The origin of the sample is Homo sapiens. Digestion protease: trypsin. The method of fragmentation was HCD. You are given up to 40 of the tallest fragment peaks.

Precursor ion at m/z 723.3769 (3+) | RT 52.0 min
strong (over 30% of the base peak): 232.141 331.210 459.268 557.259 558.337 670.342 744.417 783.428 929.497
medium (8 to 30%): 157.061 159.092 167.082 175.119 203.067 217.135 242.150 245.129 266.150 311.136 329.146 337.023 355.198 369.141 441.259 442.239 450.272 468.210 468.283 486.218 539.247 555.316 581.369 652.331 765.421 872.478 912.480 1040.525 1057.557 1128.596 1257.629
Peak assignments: 175.119 y1 | 232.141 y2 | 331.210 y3 | 459.268 y4 | 558.337 y5 | 744.417 y6 | 872.478 y7 | 929.497 y8 | 1057.557 y9 | 1128.596 y10 | 1257.629 y11 | 203.067 b2 | 486.218 b5 | 557.259 b6 | 670.342 b7 | 783.428 b8 | 1040.525 b10 | 441.259 y4-H2O | 442.239 y4-NH3 | 369.141 b4-H2O | 468.210 b5-H2O | 539.247 b6-H2O | 652.331 b7-H2O | 765.421 b8-H2O | 242.150 internal LQ | 329.146 internal QQ[Deamidated]A | 355.198 internal PSVA | 468.283 internal PSVAL | 581.369 internal PSVALL | 159.092 Imm-W
Likeliest peptide: SDPSVALLQQ[Deamidated]AQGQWVQVGR (highly likely); or SDPSVALLQ[Deamidated]QAQGQWVQVGR (less likely)
Mods: deamidation on Q10
Error: +3.1 ppm
Source protein: Copine-7 (CPNE7, Q9UBL6)
Precursor neutral mass: 2167.109 Da
Residues whose order the peaks leave open: S1-D2, P3-V5